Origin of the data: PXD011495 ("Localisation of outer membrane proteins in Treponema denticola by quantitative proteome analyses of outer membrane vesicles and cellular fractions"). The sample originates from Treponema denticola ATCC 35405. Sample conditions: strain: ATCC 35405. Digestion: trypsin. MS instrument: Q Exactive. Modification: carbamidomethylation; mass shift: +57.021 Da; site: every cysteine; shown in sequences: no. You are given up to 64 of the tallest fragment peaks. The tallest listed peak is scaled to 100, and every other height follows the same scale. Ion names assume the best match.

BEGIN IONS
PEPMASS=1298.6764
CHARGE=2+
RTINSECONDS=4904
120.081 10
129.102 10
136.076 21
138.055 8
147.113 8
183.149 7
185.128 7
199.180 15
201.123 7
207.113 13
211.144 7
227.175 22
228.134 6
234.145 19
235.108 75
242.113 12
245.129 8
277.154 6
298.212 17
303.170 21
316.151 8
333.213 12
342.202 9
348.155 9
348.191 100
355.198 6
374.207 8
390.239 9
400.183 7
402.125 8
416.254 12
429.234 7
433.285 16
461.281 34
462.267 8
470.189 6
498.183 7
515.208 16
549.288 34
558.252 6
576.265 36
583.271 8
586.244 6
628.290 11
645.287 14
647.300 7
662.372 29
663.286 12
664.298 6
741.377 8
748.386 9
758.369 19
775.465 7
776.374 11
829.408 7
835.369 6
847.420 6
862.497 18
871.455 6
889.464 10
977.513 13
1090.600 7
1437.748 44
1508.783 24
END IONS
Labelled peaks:
129.102  y(1)-H2O+
136.076  immonium Y
147.113  y(1)+
185.128  AI internal
199.180  IL-CO internal
201.123  SI internal
207.113  a(2)+
227.175  IL internal
228.134  NI internal
234.145  y(2)+
235.108  b(2)+
277.154  YL internal
298.212  AIL internal
316.151  LDS internal
333.213  y(3)+
342.202  LID internal
348.155  PSY internal
348.191  b(3)+
400.183  GDNI internal
402.125  DGDN internal
429.234  LDSI internal
461.281  b(4)+
549.288  y(5)+
576.265  PSYLD internal
662.372  y(6)+
977.513  y(9)+
1090.600  y(10)+
1437.748  y(13)+
1508.783  y(14)+
Proposed sequence: YAILIDGDNIAPSYLDSIISEVSK (99%)
Modifications: none
Elemental formula: C117H186N26O40
Theoretical neutral mass: 2595.3320 Da
Mass error: +2.4 ppm
Share of listed intensity explained: 64%
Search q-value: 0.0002